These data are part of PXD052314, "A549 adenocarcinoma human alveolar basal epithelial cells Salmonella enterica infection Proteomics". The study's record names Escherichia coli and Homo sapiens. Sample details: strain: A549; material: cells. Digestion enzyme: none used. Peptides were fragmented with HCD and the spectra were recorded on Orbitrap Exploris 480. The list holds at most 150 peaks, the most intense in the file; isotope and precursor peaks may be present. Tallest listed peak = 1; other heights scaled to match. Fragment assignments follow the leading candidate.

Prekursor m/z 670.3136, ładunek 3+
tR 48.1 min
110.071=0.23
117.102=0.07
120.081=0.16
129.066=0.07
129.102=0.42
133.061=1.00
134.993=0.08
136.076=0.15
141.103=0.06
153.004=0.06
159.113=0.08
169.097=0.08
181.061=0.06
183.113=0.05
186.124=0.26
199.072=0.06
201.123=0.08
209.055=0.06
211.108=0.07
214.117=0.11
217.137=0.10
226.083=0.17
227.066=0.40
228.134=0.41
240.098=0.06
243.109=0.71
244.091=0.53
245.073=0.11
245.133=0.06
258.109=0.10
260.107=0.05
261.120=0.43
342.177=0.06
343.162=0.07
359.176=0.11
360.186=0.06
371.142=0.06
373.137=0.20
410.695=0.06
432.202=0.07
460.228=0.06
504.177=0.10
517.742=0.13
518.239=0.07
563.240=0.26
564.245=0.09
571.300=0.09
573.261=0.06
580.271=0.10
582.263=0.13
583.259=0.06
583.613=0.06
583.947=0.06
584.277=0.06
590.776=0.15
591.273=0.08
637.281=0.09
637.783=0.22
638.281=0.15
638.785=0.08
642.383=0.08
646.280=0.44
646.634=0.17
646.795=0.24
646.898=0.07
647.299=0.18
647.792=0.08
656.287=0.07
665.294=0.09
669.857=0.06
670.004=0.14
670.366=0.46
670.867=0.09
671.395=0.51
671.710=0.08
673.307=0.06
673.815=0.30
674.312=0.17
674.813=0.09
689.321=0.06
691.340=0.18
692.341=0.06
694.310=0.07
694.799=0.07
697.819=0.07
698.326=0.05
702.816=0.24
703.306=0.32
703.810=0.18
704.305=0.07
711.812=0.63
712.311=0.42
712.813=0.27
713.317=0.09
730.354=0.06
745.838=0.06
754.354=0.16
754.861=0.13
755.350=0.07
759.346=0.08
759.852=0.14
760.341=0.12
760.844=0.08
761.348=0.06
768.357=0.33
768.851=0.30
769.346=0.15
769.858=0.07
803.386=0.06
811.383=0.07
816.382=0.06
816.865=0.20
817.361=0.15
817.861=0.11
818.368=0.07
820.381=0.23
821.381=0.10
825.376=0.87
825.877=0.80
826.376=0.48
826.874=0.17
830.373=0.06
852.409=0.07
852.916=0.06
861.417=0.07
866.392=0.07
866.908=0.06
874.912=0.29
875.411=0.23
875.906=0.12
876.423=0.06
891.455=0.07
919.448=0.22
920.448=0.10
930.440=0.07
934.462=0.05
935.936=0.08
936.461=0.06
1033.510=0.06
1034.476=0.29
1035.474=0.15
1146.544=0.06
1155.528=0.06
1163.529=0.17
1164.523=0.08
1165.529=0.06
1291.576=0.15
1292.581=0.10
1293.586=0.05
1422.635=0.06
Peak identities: 133.06 y1 +N, 261.12 y2 +Q, 360.19 y3 +V, 432.20 b4, 563.24 b5 +M, 691.34 b6 +K, 820.38 b7 +E, 410.70 b7²⁺, 919.45 b8 +V, 460.23 b8²⁺, 1034.48 b9 +D, 517.74 b9²⁺, 1163.53 b10 +E, 582.26 b10²⁺, 1291.58 b11 +Q, 711.81 b12²⁺ +M, 768.36 b13²⁺ +L, 825.38 b14²⁺ +N, 874.91 b15²⁺ +V, 243.11 y2-H2O, 244.09 y2-NH3, 342.18 y3-H2O, 343.16 y3-NH3, 573.26 b10-H2O²⁺, 637.28 b11-H2O²⁺, 637.78 b11-NH3²⁺, 703.31 b12-NH3²⁺, 759.35 b13-H2O²⁺, 816.87 b14-NH3²⁺, 866.39 b15-NH3²⁺, 891.46 a8, 186.12 int NV-CO, 214.12 int NV, 217.14 int ML-CO, 228.13 int LN, 240.10 int EQ-H2O, 245.13 int ML, 258.11 int EQ, 260.11 int QM, 359.18 int MLN, 373.14 int DEQ, 504.18 int DEQM, 518.24 b9²⁺ M+1, 564.25 b5 M+1, 638.28 b11-NH3²⁺ M+1, 638.79 b11-NH3²⁺ M+2, 692.34 b6 M+1, 703.81 b12-NH3²⁺ M+1, 712.31 b12²⁺ M+1, 712.81 b12²⁺ M+2, 713.32 b12²⁺ M+3, 759.85 b13-H2O²⁺ M+1, 817.36 b14-NH3²⁺ M+1, 817.86 b14-NH3²⁺ M+2, 818.37 b14-NH3²⁺ M+3, 821.38 b7 M+1, 825.88 b14²⁺ M+1, 826.38 b14²⁺ M+2, 826.87 b14²⁺ M+3, 875.41 b15²⁺ M+1, 875.91 b15²⁺ M+2, 920.45 b8 M+1, 1035.47 b9 M+1, 1164.52 b10 M+1, 1165.53 b10 M+2, 1292.58 b11 M+1, 1293.59 b11 M+2
Leading candidate: GRMSMKEVDEQMLNVQN, probability 0.99
Calculated mass: 2007.9176 Da
Cleavages seen: 13 of 16
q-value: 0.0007
Order not shown by the fragments: G1-S4